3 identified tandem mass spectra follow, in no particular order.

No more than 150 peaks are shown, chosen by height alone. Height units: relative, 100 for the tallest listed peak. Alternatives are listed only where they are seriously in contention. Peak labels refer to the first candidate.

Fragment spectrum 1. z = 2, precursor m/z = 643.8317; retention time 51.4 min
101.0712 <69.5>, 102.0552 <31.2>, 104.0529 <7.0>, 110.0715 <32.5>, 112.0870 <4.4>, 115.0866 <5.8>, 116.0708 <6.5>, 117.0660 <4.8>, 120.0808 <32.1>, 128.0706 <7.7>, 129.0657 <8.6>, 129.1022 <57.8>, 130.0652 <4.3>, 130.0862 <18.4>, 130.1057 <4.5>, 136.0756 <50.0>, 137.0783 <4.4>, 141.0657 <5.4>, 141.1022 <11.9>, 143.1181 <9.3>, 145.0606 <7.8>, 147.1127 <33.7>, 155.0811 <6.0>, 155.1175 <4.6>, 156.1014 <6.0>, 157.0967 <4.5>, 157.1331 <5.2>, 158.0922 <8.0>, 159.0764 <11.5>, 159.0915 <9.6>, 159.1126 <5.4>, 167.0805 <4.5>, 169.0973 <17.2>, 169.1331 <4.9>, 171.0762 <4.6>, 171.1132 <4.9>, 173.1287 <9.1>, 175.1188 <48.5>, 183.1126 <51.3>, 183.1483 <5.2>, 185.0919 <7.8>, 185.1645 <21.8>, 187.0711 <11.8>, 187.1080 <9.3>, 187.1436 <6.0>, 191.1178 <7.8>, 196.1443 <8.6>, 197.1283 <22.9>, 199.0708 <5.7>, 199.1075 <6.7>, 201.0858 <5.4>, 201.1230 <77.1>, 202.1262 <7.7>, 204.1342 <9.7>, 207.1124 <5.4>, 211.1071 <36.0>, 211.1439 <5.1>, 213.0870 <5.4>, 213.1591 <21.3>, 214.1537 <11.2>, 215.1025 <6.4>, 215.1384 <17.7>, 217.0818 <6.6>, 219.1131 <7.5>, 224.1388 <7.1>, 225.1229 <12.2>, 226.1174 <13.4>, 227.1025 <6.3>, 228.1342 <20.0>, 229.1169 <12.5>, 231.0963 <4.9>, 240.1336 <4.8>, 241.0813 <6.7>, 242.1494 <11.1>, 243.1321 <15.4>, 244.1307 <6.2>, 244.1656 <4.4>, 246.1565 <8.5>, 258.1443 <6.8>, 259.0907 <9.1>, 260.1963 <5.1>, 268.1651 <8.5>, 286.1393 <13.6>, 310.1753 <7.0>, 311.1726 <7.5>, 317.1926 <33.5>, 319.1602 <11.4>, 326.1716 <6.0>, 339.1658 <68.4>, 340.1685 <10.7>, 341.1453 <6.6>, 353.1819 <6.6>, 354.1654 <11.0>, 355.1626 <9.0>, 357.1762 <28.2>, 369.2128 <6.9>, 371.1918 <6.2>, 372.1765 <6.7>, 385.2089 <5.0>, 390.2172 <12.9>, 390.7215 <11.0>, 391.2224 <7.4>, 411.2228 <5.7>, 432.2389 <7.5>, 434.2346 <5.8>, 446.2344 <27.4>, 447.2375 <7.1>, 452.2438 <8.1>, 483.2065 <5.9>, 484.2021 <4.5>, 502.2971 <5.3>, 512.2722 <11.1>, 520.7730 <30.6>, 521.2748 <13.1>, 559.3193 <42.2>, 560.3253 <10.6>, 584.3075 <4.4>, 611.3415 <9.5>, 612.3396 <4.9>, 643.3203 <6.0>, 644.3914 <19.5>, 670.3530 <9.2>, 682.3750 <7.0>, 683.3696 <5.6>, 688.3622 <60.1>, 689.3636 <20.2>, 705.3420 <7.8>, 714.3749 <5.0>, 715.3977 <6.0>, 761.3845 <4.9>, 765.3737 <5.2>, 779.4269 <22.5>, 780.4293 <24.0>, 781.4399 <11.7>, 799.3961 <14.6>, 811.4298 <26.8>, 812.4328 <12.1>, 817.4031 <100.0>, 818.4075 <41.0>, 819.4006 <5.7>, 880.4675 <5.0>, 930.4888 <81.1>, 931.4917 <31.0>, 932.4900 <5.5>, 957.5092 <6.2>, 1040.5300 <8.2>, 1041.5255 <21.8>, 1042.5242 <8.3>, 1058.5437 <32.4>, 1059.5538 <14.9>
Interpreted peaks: 101.0712 immonium Q, 102.0552 a1, 112.0870 immonium R-NH3, 158.0922 y1-NH3, 175.1188 y1, 201.0858 int EA, 201.1230 a2, 202.1262 a2 iso1, 211.1071 b2-H2O, 214.1537 int QL-CO, 215.1384 int LE-CO, 225.1229 int LE-H2O, 228.1342 int VQ, 229.1169 b2, 231.0963 int EE-CO, 241.0813 int EE-H2O, 242.1494 int QL, 243.1321 int LE, 246.1565 y2, 259.0907 int EE, 317.1926 y3, 339.1658 b3-H2O, 340.1685 b3-H2O iso1, 353.1819 int QLE-H2O, 354.1654 int LEE-H2O, 357.1762 b3, 371.1918 int QLE, 372.1765 int LEE, 385.2089 int LEAA, 446.2344 y4, 447.2375 y4 iso1, 520.7730 y9-H2O^2+, 521.2748 y9-H2O^2+ iso1, 559.3193 y5, 560.3253 y5 iso1, 670.3530 y6-H2O, 688.3622 y6, 689.3636 y6 iso1, 799.3961 y7-H2O, 817.4031 y7, 818.4075 y7 iso1, 930.4888 y8, 931.4917 y8 iso1, 932.4900 y8 iso2, 1040.5300 y9-H2O, 1058.5437 y9, 1059.5538 y9 iso1
Candidate: EVQLEELEAAR 99%
Bond coverage: 9 of 10
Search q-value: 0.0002

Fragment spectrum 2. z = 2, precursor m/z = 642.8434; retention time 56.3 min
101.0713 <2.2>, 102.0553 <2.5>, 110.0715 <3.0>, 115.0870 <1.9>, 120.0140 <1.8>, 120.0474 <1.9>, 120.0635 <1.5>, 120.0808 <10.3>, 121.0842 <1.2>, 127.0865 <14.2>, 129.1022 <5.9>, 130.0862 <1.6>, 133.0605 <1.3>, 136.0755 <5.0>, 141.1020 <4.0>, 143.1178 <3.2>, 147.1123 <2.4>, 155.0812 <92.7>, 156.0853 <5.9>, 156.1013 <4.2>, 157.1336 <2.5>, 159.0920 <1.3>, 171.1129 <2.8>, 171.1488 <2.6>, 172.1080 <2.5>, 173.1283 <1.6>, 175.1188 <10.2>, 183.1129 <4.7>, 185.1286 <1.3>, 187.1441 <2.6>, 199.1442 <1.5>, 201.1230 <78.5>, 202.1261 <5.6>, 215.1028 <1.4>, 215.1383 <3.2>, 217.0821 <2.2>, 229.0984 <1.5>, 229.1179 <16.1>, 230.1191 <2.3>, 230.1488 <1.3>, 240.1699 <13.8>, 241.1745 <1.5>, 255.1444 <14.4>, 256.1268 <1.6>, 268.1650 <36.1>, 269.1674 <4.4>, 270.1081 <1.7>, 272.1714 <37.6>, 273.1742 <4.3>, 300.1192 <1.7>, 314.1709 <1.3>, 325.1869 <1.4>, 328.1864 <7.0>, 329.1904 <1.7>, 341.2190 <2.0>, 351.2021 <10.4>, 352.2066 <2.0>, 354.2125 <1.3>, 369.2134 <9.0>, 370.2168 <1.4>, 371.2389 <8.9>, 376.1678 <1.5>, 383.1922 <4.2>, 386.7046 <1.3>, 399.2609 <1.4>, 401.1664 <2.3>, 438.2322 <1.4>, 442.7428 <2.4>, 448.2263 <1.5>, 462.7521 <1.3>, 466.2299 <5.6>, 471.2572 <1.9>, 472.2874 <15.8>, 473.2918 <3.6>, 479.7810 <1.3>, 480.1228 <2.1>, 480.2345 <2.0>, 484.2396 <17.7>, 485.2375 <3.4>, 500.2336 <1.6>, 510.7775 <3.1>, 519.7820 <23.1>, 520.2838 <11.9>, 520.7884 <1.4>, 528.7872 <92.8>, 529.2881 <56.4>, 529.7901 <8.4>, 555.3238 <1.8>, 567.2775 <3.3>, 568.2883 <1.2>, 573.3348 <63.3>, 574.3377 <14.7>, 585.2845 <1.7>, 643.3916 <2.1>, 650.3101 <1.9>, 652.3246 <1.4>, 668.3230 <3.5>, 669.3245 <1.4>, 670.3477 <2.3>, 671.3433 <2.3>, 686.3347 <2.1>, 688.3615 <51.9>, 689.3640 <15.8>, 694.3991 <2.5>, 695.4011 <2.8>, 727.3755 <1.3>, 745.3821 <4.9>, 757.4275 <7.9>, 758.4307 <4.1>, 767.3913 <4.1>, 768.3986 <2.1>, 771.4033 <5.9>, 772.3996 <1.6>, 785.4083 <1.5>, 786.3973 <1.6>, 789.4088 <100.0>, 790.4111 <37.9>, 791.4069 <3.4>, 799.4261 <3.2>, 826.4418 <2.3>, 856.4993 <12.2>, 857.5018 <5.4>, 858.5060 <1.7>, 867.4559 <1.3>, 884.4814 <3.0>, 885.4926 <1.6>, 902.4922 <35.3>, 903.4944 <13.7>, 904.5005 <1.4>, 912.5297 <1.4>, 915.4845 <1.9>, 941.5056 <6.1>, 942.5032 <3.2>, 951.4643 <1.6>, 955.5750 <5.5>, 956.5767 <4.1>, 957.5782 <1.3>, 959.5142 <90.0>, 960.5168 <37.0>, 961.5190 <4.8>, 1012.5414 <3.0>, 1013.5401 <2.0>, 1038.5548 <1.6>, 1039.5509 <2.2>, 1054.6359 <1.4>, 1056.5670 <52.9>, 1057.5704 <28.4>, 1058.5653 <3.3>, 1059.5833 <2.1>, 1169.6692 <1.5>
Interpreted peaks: 127.0865 int PG-CO, 143.1178 int GL-CO, 155.0812 int PG, 156.0853 int PG iso1, 171.1129 int GL, 175.1188 y1, 187.1441 int LT-CO, 201.1230 a2, 202.1261 a2 iso1, 215.1383 int LT, 217.0821 int TD, 229.1179 b2, 230.1191 b2 iso1, 255.1444 y2-NH3, 268.1650 int IPG, 269.1674 int IPG iso1, 272.1714 y2, 273.1742 y2 iso1, 354.2125 y3-NH3, 369.2134 int PGLT, 370.2168 int PGLT iso1, 371.2389 y3, 383.1922 b4, 442.7428 y8-H2O^2+, 471.2572 y9-H2O^2+, 472.2874 y4, 473.2918 y4 iso1, 484.2396 int PGLTD, 519.7820 y10-H2O^2+, 520.2838 y10-H2O^2+ iso1, 520.7884 y10-H2O^2+ iso2, 528.7872 y10^2+, 529.2881 y10^2+ iso1, 529.7901 y10^2+ iso2, 555.3238 y5-H2O, 573.3348 y5, 574.3377 y5 iso1, 585.2845 int PGLTDT, 670.3477 y6-H2O, 688.3615 y6, 689.3640 y6 iso1, 771.4033 y7-H2O, 772.3996 y7-H2O iso1, 789.4088 y7, 790.4111 y7 iso1, 884.4814 y8-H2O, 885.4926 y8-H2O iso1, 902.4922 y8, 903.4944 y8 iso1, 904.5005 y8 iso2, 941.5056 y9-H2O, 942.5032 y9-H2O iso1, 959.5142 y9, 960.5168 y9 iso1, 961.5190 y9 iso2, 1038.5548 y10-H2O, 1056.5670 y10, 1057.5704 y10 iso1, 1058.5653 y10 iso2
Candidate: DIPGLTDTTVPR 99%
Bond coverage: 10 of 11
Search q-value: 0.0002

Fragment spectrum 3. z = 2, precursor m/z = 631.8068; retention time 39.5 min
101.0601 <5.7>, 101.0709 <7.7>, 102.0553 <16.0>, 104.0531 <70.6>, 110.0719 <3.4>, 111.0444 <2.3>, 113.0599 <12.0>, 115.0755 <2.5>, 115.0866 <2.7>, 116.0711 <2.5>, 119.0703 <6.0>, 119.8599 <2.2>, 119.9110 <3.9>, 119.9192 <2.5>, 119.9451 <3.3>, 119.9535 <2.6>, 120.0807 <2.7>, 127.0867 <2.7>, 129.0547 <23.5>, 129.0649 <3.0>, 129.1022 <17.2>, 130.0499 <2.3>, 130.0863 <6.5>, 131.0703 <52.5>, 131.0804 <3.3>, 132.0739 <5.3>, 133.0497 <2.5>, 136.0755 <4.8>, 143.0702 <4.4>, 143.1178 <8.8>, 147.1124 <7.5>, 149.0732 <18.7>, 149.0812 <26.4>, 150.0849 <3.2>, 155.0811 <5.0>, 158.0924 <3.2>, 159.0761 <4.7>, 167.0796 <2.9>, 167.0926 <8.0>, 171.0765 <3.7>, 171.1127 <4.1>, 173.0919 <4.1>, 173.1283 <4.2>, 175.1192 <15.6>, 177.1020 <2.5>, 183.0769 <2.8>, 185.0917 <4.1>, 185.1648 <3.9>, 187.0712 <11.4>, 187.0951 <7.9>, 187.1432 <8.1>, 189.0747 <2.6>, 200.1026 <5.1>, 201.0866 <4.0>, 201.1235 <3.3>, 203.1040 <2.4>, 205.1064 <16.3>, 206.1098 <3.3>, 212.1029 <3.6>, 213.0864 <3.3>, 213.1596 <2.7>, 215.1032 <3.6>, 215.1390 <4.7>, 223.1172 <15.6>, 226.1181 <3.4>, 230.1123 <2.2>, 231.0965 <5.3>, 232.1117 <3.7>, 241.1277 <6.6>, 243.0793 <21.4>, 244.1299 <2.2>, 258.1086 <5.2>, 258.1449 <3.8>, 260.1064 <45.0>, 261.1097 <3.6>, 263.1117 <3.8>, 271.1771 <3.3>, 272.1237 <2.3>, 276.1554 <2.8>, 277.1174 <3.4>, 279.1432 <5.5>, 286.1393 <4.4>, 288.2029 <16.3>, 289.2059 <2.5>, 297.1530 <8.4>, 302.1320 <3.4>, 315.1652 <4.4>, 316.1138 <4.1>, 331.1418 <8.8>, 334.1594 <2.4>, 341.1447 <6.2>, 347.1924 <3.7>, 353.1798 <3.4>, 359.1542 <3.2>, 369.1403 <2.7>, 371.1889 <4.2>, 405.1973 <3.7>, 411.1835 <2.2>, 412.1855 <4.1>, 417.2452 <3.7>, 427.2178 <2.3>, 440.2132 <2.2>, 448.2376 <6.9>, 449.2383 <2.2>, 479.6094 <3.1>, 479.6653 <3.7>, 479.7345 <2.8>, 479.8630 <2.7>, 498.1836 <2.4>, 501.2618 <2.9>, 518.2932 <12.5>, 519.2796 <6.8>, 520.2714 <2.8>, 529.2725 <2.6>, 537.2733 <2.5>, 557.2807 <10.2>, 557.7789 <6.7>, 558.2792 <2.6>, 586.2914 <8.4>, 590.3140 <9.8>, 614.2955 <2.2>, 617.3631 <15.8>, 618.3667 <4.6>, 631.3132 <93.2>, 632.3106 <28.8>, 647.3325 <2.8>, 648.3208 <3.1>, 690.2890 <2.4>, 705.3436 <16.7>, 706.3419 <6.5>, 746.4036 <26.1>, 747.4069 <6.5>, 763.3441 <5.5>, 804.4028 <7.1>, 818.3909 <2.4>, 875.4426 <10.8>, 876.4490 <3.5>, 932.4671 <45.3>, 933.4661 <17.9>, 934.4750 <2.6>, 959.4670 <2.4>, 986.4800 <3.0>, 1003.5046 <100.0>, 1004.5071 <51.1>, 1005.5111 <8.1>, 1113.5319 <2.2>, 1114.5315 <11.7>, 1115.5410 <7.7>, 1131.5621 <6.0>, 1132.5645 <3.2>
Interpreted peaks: 101.0709 immonium Q, 102.0553 immonium E, 104.0531 immonium M, 129.0649 int AG, 158.0924 y1-NH3, 159.0761 int GE-CO, 173.1283 int VT-CO, 175.1192 y1, 187.0712 int GE, 200.1026 int QA, 201.1235 int VT, 203.1040 int TE-CO, 213.0864 int TE-H2O, 231.0965 int TE, 232.1117 a2, 243.0793 b2-NH3, 258.1086 int AGE, 260.1064 b2, 261.1097 b2 iso1, 271.1771 y2-NH3, 288.2029 y2, 289.2059 y2 iso1, 316.1138 int GEE, 331.1418 b3, 417.2452 y3, 501.2618 y4-NH3, 518.2932 y4, 557.2807 y10-H2O^2+, 557.7789 y10-H2O^2+ iso1, 558.2792 y10-H2O^2+ iso2, 617.3631 y5, 618.3667 y5 iso1, 746.4036 y6, 747.4069 y6 iso1, 875.4426 y7, 876.4490 y7 iso1, 932.4671 y8, 933.4661 y8 iso1, 934.4750 y8 iso2, 986.4800 y9-NH3, 1003.5046 y9, 1004.5071 y9 iso1, 1005.5111 y9 iso2, 1114.5315 y10-NH3, 1115.5410 y10-NH3 iso1, 1131.5621 y10, 1132.5645 y10 iso1
Candidate: MQAGEEVTELR 99%
Bond coverage: 10 of 10
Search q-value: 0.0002

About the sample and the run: The sample is from Homo sapiens. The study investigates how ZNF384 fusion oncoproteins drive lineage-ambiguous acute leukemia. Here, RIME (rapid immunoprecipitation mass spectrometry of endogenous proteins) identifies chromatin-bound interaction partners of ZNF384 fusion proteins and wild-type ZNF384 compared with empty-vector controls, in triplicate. Cleavage enzyme: trypsin. Measured on Q Exactive (HCD).